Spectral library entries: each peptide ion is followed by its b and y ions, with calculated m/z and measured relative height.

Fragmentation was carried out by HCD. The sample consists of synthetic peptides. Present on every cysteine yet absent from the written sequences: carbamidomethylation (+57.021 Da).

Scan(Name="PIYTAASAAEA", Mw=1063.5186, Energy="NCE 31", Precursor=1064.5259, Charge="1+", mass_to_charge=np.array([211.144,374.207,475.255,546.292,617.329,704.361,775.398,846.436,975.478]), rel=np.array([83,100,78,71,79,38,22,22,11]), assignment=["b2","b3","b4","b5","b6","b7","b8","b9","b10"])

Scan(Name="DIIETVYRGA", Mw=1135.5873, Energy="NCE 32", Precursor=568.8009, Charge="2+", mass_to_charge=np.array([229.118,303.178,342.202,466.241,565.309,666.357,795.400,908.484]), rel=np.array([45,12,11,35,21,78,100,63]), assignment=["b2","y3","b3","y4","y5","y6","y7","y8"])

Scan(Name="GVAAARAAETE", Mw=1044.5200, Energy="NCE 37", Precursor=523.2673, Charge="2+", mass_to_charge=np.array([148.060,157.097,228.134,249.108,299.171,526.310,597.347,668.384,676.326,747.363,797.426,818.400,889.437,898.474]), rel=np.array([57,59,31,45,6,8,5,13,12,35,43,50,100,6]), assignment=["y1","b2","b3","y2","b4","b6","b7","b8","y6","y7","b9","y8","y9","b10"])

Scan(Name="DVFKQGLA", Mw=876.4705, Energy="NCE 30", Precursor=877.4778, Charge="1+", mass_to_charge=np.array([215.103,362.171,388.219,490.266,516.314,618.325,663.382,675.346,762.451,788.430]), rel=np.array([53,50,14,28,86,100,29,48,10,41]), assignment=["b2","b3","y4","b4","y5","b5","y6","b6","y7","b7"])

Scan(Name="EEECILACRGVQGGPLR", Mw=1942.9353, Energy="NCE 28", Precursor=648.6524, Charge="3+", mass_to_charge=np.array([175.119,259.092,388.135,470.278,499.299,550.293,585.812,627.357,642.354,698.896,778.911,783.447,843.432,907.954]), rel=np.array([2,7,2,5,6,21,67,7,100,37,28,2,29,2]), assignment=["y1","b2","b3","y9++","y5","y10++","y11++","y6","y12++","y13++","y14++","y8","y15++","y16++"])

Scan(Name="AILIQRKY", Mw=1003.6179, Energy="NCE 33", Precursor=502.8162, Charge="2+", mass_to_charge=np.array([182.081,185.128,298.213,310.176,354.214,410.756,466.277,467.298,594.336,707.420,820.504,823.551,933.588]), rel=np.array([6,43,19,3,11,43,8,10,54,70,100,1,2]), assignment=["y1","b2","b3","y2","y5++","y6++","y3","y7++","y4","y5","y6","b7","y7"])

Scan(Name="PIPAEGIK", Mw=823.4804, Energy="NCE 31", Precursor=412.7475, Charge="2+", mass_to_charge=np.array([147.113,211.144,260.197,307.679,317.218,446.261,517.298,614.351]), rel=np.array([27,17,6,19,16,14,14,100]), assignment=["y1","b2","y2","y6++","y3","y4","y5","y6"])